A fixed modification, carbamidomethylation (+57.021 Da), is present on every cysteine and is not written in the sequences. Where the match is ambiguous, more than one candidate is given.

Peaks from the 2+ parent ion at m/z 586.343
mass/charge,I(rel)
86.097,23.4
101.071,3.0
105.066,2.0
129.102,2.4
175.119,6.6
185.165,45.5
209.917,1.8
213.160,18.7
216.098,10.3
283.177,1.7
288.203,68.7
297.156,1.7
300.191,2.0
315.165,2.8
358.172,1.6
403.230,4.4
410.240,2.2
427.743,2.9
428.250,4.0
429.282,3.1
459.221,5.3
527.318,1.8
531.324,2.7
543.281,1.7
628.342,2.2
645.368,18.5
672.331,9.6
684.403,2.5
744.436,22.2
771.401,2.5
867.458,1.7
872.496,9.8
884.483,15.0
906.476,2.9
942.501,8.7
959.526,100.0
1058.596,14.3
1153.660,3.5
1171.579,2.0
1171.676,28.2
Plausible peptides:
* LVSQVNKDLR - secure
Mods: none | Elemental formula: C50H90N16O16 | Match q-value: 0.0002 | Species: Candidatus Nitrosocaldus | Stretches of unproven order: none
Labelled peaks: 959.526 -> y8 | 288.203 -> y2 | 185.165 -> a2 | 1171.676 -> prec | 86.097 -> Imm-L/I | 744.436 -> y6 | 213.160 -> b2 | 645.368 -> y5 | 884.483 -> b8 | 1058.596 -> y9 | 216.098 -> int SQ | 872.496 -> y7 | 942.501 -> y8-17 | 175.119 -> y1 | 403.230 -> y3 | 428.250 -> b4 | 101.071 -> Imm-Q | 427.743 -> y7-18^2 | 315.165 -> int VSQ | 531.324 -> y4 | 410.240 -> b4-18 | 628.342 -> y5-17 | 300.191 -> b3 | 527.318 -> b5 | 297.156 -> int VSQ-18 | 867.458 -> b8-17 | 358.172 -> int NKD

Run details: The sample was prepared from Candidatus Nitrosocaldus cavascurensis. Conditions of this sample: material: cell membrane fraction; medium: freshwater medium with 1 mM ammonium chloride and 1 mM pyruvate; setting: bioreactor batch culture at 68 °C, pH 7.0; extract: n-dodecyl-beta-D-maltoside solubilized membrane proteins, blue-native PAGE gel bands. Enzyme: trypsin. The data come from Q Exactive HF. These are deconvoluted peaks, so an ion of higher charge, the precursor included, can appear at its 1+ m/z.